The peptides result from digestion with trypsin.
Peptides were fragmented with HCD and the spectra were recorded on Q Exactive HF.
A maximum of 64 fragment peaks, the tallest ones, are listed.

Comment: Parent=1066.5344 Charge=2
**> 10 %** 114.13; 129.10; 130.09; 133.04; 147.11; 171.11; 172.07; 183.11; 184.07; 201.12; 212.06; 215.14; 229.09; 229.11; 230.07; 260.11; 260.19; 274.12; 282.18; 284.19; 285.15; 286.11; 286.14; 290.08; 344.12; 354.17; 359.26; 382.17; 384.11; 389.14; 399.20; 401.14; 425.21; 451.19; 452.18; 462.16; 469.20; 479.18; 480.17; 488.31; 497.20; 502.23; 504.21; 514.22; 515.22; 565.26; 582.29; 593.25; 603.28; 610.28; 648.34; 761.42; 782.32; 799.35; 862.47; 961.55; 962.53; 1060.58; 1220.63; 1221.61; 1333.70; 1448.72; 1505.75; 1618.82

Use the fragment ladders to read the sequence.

Taking the precursor at m/z 1066.5344 with its charge of 2+, we get a neutral mass of 2131.054 Da.

Take water plus a proton (19.018) as the start and read the y series from the C-terminus:
y1 147.11: +128.09 = K
y2 260.19: +113.08 = L/I
y3 359.26: +99.07 = V
y4 488.31: +129.05 = E
y5 648.34: +160.03 = C(+57.02)
y6 761.42: +113.08 = L/I
y7 862.47: +101.05 = T
y8 961.55: +99.08 = V
y10 1220.63: +259.08 = perhaps C(+57.02) + V, or M + Q (order unknown)
y11 1333.70: +113.07 = L/I
y12 1448.72: +115.02 = D
y13 1505.75: +57.03 = G
y14 1618.82: +113.07 = L/I
Difference between MH+ and the last y ion: 513.24 = an unresolved gap

b-ion series, N-terminus onward, starting at 1.007 (a proton):
b2 171.11: +170.10 = perhaps A + V, or G + L/I (order unknown)
b3 285.15: +114.04 = N
b4 399.20: +114.05 = N
b5 514.22: +115.02 = D
b? 799.35: +285.13 = perhaps E + R, or V + W (order unknown)

What the steps support is [170.10]NNDLGDL[259.08]VTLC(cam)EVLK; they leave the rest open. I and L are not distinguished.

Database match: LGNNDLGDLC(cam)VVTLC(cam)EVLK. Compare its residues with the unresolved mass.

- LG: calculated 170.106, observed 170.10
- C(cam)V: calculated 259.099, observed 259.08
Calculated mass 2131.065 Da; observed 2131.054 Da.

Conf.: 0.99
Labelled peaks:
129.10 → y1-H2O
130.09 → y1-NH3
133.04 → imm. C(cam)
147.11 → y1
171.11 → b2
172.07 → internal GN
183.11 → internal VT-H2O
201.12 → internal VT
215.14 → internal TL
229.09 → internal NN
229.11 → internal DL
230.07 → internal ND
260.11 → internal C(cam)V
260.19 → y2
274.12 → internal LC(cam)
285.15 → b3
286.11 → internal GNN
286.14 → internal DLG
290.08 → internal C(cam)E
344.12 → internal NND
359.26 → y3
382.17 → b4-NH3
389.14 → internal DLC(cam)
399.20 → b4
401.14 → internal GNND
488.31 → y4
497.20 → b5-NH3
502.23 → internal LC(cam)EV
504.21 → internal TLC(cam)E
514.22 → b5
610.28 → b6-NH3
648.34 → y5
761.42 → y6
782.32 → b8-NH3
799.35 → b8
862.47 → y7
961.55 → y8
1060.58 → y9
1220.63 → y10
1333.70 → y11
1448.72 → y12
1505.75 → y13
1618.82 → y14